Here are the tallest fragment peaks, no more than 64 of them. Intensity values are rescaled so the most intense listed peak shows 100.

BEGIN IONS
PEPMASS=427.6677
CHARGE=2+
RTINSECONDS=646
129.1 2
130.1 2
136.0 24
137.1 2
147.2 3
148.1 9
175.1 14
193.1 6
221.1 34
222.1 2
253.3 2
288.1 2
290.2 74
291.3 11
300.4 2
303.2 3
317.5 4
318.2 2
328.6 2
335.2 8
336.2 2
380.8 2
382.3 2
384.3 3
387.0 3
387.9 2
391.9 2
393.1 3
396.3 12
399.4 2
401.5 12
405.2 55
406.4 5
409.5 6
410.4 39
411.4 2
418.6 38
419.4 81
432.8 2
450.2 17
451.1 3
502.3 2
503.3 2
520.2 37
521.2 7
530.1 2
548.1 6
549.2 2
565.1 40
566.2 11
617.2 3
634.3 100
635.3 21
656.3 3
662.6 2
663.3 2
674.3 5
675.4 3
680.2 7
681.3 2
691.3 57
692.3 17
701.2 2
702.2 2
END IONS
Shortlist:
  YGNDDDR (confident, 99%)
Mods: none
Formula: C33H47N11O16
Mass error: +0.7 ppm
Bond coverage: 6 of 6
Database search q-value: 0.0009
Order taken from the database: none
Identified fragments:
175.1  y1
193.1  a2
221.1  b2
290.2  y2
335.2  b3
405.2  y3
406.4  y3 isotope
418.6  prec-H2O²⁺
450.2  b4
451.1  b4 isotope
520.2  y4
521.2  y4 isotope
548.1  b5-NH3
549.2  b5-NH3 isotope
565.1  b5
566.2  b5 isotope
617.2  y5-NH3
634.3  y5
635.3  y5 isotope
674.3  y6-NH3
675.4  y6-NH3 isotope
680.2  b6
681.3  b6 isotope
691.3  y6
692.3  y6 isotope

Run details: Synthetic consortia of gut-derived bacteria were grown as single cultures, pairwise cultures and four-member communities in YCFA medium with wheat straw fiber or fructose as the carbon source. Proteomes of cell pellets and supernatants were profiled to test how community partners, versus carbon source, shape each species' protein abundance and functional overlap. Conditions of this sample: medium: YCFA medium. The sample was digested using trypsin. The fragments were produced by CID. Low-resolution MS/MS; allow 0.5 m/z on fragment masses.